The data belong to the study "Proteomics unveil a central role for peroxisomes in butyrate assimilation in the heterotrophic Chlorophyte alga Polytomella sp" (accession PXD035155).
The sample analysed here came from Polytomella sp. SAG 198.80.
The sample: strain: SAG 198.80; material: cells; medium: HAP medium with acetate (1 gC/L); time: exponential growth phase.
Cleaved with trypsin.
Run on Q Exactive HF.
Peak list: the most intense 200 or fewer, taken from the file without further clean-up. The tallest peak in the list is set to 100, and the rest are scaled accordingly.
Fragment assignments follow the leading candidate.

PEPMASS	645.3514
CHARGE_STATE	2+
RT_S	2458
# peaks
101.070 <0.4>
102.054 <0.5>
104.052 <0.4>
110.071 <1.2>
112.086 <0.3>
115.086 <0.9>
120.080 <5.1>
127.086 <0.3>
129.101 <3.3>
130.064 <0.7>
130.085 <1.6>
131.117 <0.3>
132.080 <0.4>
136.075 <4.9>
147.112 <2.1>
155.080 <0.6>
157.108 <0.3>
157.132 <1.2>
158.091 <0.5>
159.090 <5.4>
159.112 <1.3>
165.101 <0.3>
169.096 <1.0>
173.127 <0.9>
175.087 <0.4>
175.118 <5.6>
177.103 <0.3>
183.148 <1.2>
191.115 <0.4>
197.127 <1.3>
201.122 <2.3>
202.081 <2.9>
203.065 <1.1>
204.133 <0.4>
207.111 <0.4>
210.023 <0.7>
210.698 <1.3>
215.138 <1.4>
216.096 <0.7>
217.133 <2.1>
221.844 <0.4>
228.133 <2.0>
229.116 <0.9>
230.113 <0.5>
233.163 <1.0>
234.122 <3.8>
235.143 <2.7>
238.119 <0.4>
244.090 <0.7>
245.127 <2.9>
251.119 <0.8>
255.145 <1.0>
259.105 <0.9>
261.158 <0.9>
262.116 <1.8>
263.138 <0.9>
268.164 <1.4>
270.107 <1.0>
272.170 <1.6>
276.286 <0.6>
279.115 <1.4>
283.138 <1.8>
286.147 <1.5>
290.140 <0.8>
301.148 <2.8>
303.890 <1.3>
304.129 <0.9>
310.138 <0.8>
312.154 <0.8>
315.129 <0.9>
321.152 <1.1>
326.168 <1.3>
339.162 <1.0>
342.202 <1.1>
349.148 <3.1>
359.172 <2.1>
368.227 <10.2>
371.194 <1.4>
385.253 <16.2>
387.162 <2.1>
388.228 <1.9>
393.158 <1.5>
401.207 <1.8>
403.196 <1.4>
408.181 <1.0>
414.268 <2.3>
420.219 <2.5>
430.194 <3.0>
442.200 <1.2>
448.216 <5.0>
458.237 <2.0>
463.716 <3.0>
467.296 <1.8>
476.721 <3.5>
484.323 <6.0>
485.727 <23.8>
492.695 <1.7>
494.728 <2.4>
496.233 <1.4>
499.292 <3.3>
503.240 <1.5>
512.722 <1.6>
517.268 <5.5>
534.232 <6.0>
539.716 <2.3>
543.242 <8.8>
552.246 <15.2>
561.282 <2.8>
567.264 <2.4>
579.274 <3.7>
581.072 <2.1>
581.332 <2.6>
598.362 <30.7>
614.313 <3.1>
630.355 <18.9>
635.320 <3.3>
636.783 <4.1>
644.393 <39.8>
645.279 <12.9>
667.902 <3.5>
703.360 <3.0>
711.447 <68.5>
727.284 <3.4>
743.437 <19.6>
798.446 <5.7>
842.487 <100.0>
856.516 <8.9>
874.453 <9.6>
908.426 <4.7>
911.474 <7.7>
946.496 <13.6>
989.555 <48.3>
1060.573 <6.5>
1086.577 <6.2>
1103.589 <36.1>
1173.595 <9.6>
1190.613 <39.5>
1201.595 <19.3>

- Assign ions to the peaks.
  175.118: y1+ +R; 385.253: y3+ +PL; 484.323: y4+ +V; 598.362: y5+ +N; 711.447: y6+ +L; 842.487: y7+ +M; 989.555: y8+ +F; 1103.589: y9+ +N; 301.148: b3+ +VSN; 448.216: b4+ +F; 157.108: y1-H2O+; 158.091: y1-NH3+; 368.227: y3-NH3+; 467.296: y4-NH3+; 581.332: y5-NH3+; 1086.577: y9-NH3+; 1173.595: y10-NH3+; 169.096: b2-H2O+; 283.138: b3-H2O+; 159.112: a2+; 420.219: a4+; 197.127: internal VP; 202.081: internal SN; 228.133: internal LN; 234.122: internal NF-CO; 251.119: internal FM-CO; 262.116: internal NF; 279.115: internal FM; 349.148: internal SNF; 359.172: internal MLN; 393.158: internal NFM; 458.237: internal MLNV; 104.052: imm M; 112.086: imm R-NH3; 120.080: imm F

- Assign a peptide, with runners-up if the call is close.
    VSNFMLNVPLR	99%